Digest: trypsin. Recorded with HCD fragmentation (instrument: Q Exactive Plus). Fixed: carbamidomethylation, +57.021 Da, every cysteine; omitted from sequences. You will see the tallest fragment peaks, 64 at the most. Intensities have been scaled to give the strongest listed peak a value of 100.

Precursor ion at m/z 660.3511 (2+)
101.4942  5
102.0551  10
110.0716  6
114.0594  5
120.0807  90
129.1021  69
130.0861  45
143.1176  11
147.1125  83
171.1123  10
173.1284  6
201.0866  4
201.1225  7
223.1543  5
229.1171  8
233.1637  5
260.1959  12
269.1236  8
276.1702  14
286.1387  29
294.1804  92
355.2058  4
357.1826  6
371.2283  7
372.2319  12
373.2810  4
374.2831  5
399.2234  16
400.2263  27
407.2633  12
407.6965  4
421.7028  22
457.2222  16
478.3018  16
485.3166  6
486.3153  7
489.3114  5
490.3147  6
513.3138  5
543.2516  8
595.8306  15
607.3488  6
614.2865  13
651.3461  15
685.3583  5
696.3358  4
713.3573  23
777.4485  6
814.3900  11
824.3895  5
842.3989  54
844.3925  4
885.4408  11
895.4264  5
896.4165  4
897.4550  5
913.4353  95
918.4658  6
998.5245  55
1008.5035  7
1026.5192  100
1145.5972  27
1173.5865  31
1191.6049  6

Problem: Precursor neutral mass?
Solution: Result 1318.688 Da; calc: (m/z − 1.00728) × 2.

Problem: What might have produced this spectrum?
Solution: {"ERQEAVEALFK": 0.99}

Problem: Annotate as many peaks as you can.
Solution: 102.0551 (a1); 120.0807 (imm. F); 129.1021 (y1-H2O); 130.0861 (y1-NH3); 143.1176 (internal AV-CO); 147.1125 (y1); 171.1123 (internal AV); 201.0866 (internal EA); 201.1225 (internal VE-CO); 229.1171 (internal VE); 269.1236 (b2-NH3); 276.1702 (y2-H2O); 294.1804 (y2); 357.1826 (b6^2); 407.2633 (y3); 421.7028 (b7^2); 457.2222 (b8^2); 478.3018 (y4); 543.2516 (b4); 595.8306 (y10^2); 607.3488 (y5); 614.2865 (b5); 651.3461 (p-H2O^2); 685.3583 (a6); 696.3358 (b6-NH3); 713.3573 (b6); 777.4485 (y7); 824.3895 (b7-H2O); 842.3989 (b7); 885.4408 (a8); 895.4264 (b8-H2O); 896.4165 (b8-NH3); 913.4353 (b8); 998.5245 (a9); 1008.5035 (b9-H2O); 1026.5192 (b9); 1145.5972 (a10); 1173.5865 (b10)

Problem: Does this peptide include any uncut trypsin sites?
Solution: 1 altogether: after R2.

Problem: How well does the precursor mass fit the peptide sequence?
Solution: Calculation gives m/z 660.3513, hence an error of -0.4 ppm.

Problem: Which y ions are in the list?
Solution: y1, y2, y3, y4, y5, y7 and y10.